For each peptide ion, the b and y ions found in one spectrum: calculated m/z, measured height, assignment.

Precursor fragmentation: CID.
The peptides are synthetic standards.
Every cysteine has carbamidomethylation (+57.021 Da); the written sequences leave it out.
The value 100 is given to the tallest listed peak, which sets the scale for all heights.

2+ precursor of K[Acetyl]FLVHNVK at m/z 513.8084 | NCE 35
147.113/2 y1;
246.181/4 y2;
318.181/41 b2;
360.224/17 y3;
391.221/10 b6^2+;
428.756/3 y7^2+;
431.265/53 b3;
440.756/3 b7^2+;
497.283/55 y4;
530.334/9 b4;
596.352/52 y5;
667.393/17 b5;
709.436/100 y6;
781.436/14 b6;
856.504/14 y7;
880.504/39 b7

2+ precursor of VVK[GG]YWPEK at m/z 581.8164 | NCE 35
199.144/8 b2;
276.155/2 y2;
373.208/54 y3;
441.282/39 b3;
482.748/100 y6^2+;
532.282/35 y7^2+;
559.287/32 y4;
604.345/12 b4;
722.351/67 y5;
790.425/40 b5;
887.477/2 b6;
964.489/52 y6;
1016.520/7 b7;
1063.557/1 y7

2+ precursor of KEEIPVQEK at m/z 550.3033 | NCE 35
258.145/19 b2;
276.155/8 y2;
387.187/10 b3;
404.214/8 y3;
500.271/35 b4;
503.282/3 y4;
597.324/2 b5;
600.335/100 y5;
696.393/13 b6;
713.419/20 y6;
824.451/23 b7;
842.462/36 y7;
953.494/24 b8;
971.504/71 y8

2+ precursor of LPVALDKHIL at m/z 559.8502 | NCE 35
211.144/6 b2;
245.186/5 y2;
310.213/5 b3;
381.250/8 b4;
382.245/7 y3;
437.761/30 b8^2+;
454.782/8 y8^2+;
494.334/100 b5;
503.308/61 y9^2+;
510.340/13 y4;
609.361/14 b6;
625.367/8 y5;
737.456/5 b7;
738.451/9 y6;
809.488/14 y7;
874.515/5 b8;
908.556/9 y8;
1005.609/1 y9

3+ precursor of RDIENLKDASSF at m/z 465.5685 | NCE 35
166.086/12 y1;
253.118/5 y2;
340.150/1 y3;
371.198/3 b6^2+;
435.246/1 b7^2+;
514.262/2 b4;
528.278/5 b9^2+;
562.285/2 y10^2+;
571.794/21 b10^2+;
615.310/100 b11^2+;
628.305/3 b5;
654.309/4 y6;
741.389/4 b6